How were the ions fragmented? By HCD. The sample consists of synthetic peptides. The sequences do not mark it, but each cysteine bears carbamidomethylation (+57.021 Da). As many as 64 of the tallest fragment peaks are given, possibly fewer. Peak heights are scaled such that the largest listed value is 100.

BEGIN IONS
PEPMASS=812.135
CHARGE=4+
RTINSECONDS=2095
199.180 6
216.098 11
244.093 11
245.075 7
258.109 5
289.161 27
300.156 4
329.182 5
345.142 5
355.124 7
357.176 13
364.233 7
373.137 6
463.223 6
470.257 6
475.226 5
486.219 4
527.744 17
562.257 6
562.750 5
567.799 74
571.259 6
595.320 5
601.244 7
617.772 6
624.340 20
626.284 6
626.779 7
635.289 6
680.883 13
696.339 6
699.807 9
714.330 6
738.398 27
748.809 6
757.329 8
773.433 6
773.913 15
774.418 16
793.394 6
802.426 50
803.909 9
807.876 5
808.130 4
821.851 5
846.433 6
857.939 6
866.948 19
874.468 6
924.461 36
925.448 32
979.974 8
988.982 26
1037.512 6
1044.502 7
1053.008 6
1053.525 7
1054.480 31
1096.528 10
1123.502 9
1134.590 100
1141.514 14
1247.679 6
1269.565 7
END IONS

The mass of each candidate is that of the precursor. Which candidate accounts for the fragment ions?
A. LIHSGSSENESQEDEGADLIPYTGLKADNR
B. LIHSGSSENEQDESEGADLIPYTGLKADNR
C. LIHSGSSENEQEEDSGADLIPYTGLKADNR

Answer: A
Ion matches (b and y): 29 for A, 22 for B and 20 for C.

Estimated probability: 0.99
Peak assignments: 289.161 = y2; 475.226 = y4; 773.433 = y7; 874.468 = y8; 1134.590 = y10; 567.799 = y10 2+; 1247.679 = y11; 624.340 = y11 2+; 680.883 = y12 2+; 738.398 = y13 2+; 773.913 = y14 2+; 802.426 = y15 2+; 866.948 = y16 2+; 924.461 = y17 2+; 988.982 = y18 2+; 1053.008 = y19 2+; 1096.528 = y20 2+; 364.233 = b3; 595.320 = b6; 463.223 = b9 2+; 1054.480 = b10; 527.744 = b10 2+; 1141.514 = b11; 571.259 = b11 2+; 1269.565 = b12; 635.289 = b12 2+; 699.807 = b13 2+; 757.329 = b14 2+; 821.851 = b15 2+; 857.939 = y16-H2O 2+; 979.974 = y18-H2O 2+; 1044.502 = y19-NH3 2+; 1123.502 = b11-H2O; 562.257 = b11-H2O 2+; 562.750 = b11-NH3 2+; 626.284 = b12-H2O 2+; 626.779 = b12-NH3 2+; 748.809 = b14-NH3 2+; 199.180 = a2; 807.876 = precursor-NH3 4+; 216.098 = int. SQ; 244.093 = int. EN; 245.075 = int. ED; 258.109 = int. QE; 300.156 = int. ADL; 345.142 = int. ESQ; 355.124 = int. ENE-H2O; 357.176 = int. GADL; 373.137 = int. ENE; 774.418 = y14 2+ 13C; 808.130 = precursor-NH3 4+ 13C